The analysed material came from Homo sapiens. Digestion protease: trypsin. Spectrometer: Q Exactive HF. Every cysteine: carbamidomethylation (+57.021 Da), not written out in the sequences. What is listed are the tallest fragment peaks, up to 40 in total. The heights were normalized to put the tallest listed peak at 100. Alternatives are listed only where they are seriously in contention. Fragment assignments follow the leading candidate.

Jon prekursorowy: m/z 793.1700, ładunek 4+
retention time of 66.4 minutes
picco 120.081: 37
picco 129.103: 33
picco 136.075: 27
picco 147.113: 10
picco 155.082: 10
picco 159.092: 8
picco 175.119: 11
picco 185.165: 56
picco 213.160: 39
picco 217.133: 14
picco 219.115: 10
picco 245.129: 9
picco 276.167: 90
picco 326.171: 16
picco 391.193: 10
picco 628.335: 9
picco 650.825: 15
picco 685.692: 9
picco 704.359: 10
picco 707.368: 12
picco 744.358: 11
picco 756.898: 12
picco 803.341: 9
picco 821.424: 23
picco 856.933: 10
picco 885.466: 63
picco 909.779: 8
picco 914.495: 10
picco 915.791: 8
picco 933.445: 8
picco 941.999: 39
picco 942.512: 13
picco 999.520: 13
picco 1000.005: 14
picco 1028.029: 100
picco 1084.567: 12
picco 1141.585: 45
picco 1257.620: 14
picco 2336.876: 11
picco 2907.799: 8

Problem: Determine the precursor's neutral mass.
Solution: The calculation (m/z − 1.00728) × 4 returns 3168.651 Da.

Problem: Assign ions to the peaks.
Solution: 175.119 is y1; 276.167 is y2; 391.193 is y3; 650.825 is y12++; 707.368 is y13++; 756.898 is y14++; 821.424 is y15++; 885.466 is y17++; 941.999 is y18++; 628.335 is y18+++; 1028.029 is y20++; 685.692 is y20+++; 1084.567 is y21++; 1141.585 is y22++; 1257.620 is y24++; 213.160 is b2; 999.520 is b20++; 185.165 is a2; 155.082 is int. GP; 217.133 is int. PF-CO; 245.129 is int. PF; 120.081 is imm F

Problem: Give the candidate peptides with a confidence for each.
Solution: VLAGPFATMNLGDLGAEVIKVERPGAGDDTR (highly likely, 90%)

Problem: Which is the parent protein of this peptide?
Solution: Succinyl-CoA:glutarate CoA-transferase (SUGCT, Q9HAC7), residues 52 to 82.

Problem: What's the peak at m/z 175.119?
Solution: m/z 175.119 is assigned as y1, that is, the last residue (R), charge 1+.

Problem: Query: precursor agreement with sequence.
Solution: Error +8.6 ppm vs. calculated m/z 793.1632.

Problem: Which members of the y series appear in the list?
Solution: y1, y2, y3, y12, y13, y14, y15, y17, y18, y20, y21, y22 and y24.